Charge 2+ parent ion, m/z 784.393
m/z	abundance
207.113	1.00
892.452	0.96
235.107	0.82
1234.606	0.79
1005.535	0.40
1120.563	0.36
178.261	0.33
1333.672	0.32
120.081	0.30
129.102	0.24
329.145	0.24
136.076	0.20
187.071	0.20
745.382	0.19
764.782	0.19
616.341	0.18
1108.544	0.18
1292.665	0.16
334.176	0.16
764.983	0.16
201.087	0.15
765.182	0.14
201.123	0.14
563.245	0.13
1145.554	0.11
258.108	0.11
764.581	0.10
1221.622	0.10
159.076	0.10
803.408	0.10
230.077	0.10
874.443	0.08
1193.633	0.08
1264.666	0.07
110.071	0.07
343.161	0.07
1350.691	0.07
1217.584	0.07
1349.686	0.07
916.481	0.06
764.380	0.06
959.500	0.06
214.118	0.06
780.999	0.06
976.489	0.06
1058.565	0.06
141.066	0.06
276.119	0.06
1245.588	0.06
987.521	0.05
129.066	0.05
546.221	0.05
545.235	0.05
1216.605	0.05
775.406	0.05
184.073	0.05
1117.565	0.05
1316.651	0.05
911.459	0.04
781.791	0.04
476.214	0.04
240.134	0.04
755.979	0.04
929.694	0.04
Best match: SFVNDIFERIAGEA
Match confidence: firm, 99%
Other candidates: -
Chemical formula: C70H106N18O23 | Matched intensity: 75% | Bonds covered: 11 of 13 | Precursor neutral mass: 1566.771 Da | Order taken from the database: S1-F2, E13-A14
Peak annotations: a2 = 207.113; y8 = 892.452; b2 = 235.107; y11 = 1234.606; y9 = 1005.535; y10 = 1120.563; y12 = 1333.672; imm F = 120.081; y4-H2O = 329.145; internal GE = 187.071; y7 = 745.382; y6 = 616.341; b9 = 1108.544; b11 = 1292.665; b3 = 334.176; y2-H2O = 201.087; b5 = 563.245; y3-H2O = 258.108; b10 = 1221.622; internal GE-CO = 159.076; internal ND = 230.077; y8-H2O = 874.443; a10 = 1193.633; a11 = 1264.666; internal NDI = 343.161; b12 isotope = 1350.691; y11-NH3 = 1217.584; b12 = 1349.686; internal VN = 214.118; y3 = 276.119; y9-H2O = 987.521; internal AG = 129.066; b5-NH3 = 546.221; b5-H2O = 545.235; y11-H2O = 1216.605; y12-NH3 = 1316.651; internal FVND = 476.214

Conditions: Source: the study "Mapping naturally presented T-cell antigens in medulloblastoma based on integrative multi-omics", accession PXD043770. The sample is from Homo sapiens. Conditions of this sample: material: brain tumor tissue; clinical group: medulloblastoma; extract: HLA class II immunoprecipitation (Tü39 and L243). The peptides under study were measured in the absence of a protease digestion step. Mass spectrometer: Orbitrap Fusion Lumos. Fragmentation method: HCD.